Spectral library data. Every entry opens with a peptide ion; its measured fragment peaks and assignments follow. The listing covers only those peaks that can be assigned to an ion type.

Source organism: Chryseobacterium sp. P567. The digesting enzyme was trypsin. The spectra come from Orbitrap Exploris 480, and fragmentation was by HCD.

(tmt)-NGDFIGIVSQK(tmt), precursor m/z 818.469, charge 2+
230.170 100 whole tag
344.213 12 b(1)
376.275 46 y(1)
401.234 5 b(2)
504.334 12 y(2)
516.261 54 b(3)
591.366 35 y(3)
635.334 5 a(4)
663.329 26 b(4)
690.433 22 y(4)
748.419 9 a(5)
776.410 19 b(5)
803.518 6 y(5)
809.964 21 precursor-NH3 2+
833.432 24 b(6)
860.538 35 y(6)
918.524 8 a(7)
946.517 24 b(7)
973.623 12 y(7)
1045.587 17 b(8)
1120.691 23 y(8)
1132.615 7 b(9)
1292.739 8 y(10)
How sure: high, 90%

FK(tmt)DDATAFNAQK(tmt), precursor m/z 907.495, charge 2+
230.170 100 whole tag
376.276 61 y(1)
486.324 6 y(2)-H2O
504.335 23 y(2)
505.334 23 b(2)
575.372 22 y(3)
620.362 40 b(3)
689.414 21 y(4)
735.388 68 b(4)
778.433 8 a(5)
806.425 17 b(5)
825.453 8 y(11)-NH3 2+
825.960 14 y(11)-NH3 2+ iso1
826.467 21 y(11)-NH3 2+ iso2
833.964 11 y(11) 2+
836.482 27 y(5)
889.465 9 b(6)-H2O
898.490 24 precursor-H2O 2+
898.986 34 precursor-NH3 2+
950.512 6 a(7)
978.506 22 b(7)
1008.571 17 y(7)
1079.601 39 y(8)
1125.576 19 b(8)
1194.633 20 y(9)
1239.618 21 b(9)
1309.654 20 y(10)
1438.714 15 b(11)
How sure: very high, 99%